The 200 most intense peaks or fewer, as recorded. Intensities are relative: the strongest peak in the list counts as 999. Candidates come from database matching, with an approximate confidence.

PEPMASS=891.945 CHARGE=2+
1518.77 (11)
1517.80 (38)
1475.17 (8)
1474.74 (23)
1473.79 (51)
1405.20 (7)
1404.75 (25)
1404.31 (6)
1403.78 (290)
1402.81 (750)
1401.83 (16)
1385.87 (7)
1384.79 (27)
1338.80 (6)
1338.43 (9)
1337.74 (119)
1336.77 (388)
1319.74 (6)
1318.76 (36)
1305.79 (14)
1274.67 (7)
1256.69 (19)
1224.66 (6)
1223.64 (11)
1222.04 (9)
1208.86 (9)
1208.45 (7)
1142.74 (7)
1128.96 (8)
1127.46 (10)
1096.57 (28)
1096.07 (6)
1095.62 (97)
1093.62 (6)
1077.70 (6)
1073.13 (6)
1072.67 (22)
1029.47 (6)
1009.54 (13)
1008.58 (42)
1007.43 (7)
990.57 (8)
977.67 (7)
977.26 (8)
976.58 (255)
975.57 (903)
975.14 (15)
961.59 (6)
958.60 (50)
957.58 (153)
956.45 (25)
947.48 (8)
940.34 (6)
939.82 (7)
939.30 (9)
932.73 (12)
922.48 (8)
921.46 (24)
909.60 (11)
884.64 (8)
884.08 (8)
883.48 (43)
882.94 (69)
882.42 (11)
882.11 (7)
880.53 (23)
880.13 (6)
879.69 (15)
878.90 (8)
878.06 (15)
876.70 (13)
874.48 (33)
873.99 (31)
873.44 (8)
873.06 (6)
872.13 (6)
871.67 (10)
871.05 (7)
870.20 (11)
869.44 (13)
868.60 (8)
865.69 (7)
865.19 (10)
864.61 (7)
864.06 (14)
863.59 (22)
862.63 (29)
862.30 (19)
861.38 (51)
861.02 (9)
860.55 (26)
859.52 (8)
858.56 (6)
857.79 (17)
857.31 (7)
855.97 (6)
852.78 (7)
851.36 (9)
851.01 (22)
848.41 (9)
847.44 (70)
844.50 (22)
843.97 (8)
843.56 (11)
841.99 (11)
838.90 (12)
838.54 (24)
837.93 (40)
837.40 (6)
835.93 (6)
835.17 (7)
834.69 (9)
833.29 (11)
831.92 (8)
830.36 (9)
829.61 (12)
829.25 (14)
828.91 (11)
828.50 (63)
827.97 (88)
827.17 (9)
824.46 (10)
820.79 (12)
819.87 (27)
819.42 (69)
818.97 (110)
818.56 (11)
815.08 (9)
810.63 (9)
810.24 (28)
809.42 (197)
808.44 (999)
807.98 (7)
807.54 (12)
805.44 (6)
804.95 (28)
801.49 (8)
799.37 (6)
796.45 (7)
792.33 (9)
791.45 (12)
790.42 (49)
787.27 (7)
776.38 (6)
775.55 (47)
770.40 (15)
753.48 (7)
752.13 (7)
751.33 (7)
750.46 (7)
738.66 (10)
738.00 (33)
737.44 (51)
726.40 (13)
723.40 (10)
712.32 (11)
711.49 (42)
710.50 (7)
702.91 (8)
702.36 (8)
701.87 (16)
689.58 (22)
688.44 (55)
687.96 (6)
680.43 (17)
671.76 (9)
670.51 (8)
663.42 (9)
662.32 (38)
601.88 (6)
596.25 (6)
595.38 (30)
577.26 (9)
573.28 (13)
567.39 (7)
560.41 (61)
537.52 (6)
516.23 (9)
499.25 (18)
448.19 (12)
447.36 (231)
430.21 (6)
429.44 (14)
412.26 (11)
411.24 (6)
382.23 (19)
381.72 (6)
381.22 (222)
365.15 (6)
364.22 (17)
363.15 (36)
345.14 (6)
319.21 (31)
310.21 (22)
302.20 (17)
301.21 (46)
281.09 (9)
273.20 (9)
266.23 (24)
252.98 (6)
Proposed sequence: KHDPPLSSIPC[Trioxidation]LHYK
ID confidence: fairly confident, 90%
Modified residues: trioxidation on C11; Elemental formula: C79H123N21O24S; Cleavages seen: 11 of 14; Taxon: Homo sapiens; Measured neutral mass: 1781.875 Da; Residues whose order the peaks leave open: P4-L6, Y14-K15
Annotation:
266.23 b2
310.21 y2
381.22 b3
447.36 y3
448.19 y3+i
560.41 y4
688.44 b6
689.58 b6+i
711.49 y5
712.32 y5+i
775.55 b7
776.38 b7+i
790.42 y6-18
791.45 y6-18+i
808.44 y6
809.42 y6+i
818.97 b14^2 or y14-18^2
827.97 y14^2
844.50 b8-18
862.63 b8
921.46 y7
922.48 y7+i
957.58 b9-18
975.57 b9
976.58 b9+i
1008.58 y8
1009.54 y8+i
1072.67 b10
1095.62 y9
1318.76 b12-18
1336.77 b12
1337.74 b12+i
1384.79 y12-18
1385.87 y12-18+i
1402.81 y12
1403.78 y12+i
1473.79 b13
1474.74 b13+i
1517.80 y13
1518.77 y13+i

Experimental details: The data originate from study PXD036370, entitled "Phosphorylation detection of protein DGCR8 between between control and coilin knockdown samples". Sample species: Homo sapiens. SDS-PAGE band of DGCR8 excised, reduced with DTT, alkylated with iodoacetamide, in-gel trypsin digested; nanoLC C18 90 min gradient; Orbitrap Fusion positive mode DDA, Orbitrap MS1, ion trap CID MS/MS. Conditions of this sample: material: DGCR8 protein gel band; genotype: control; extract: in-gel tryptic digest. Proteolysis: trypsin. The mass spectrometer used was Orbitrap Fusion, with CID as the fragmentation method. The fragment scans are low resolution (about ±0.5 m/z).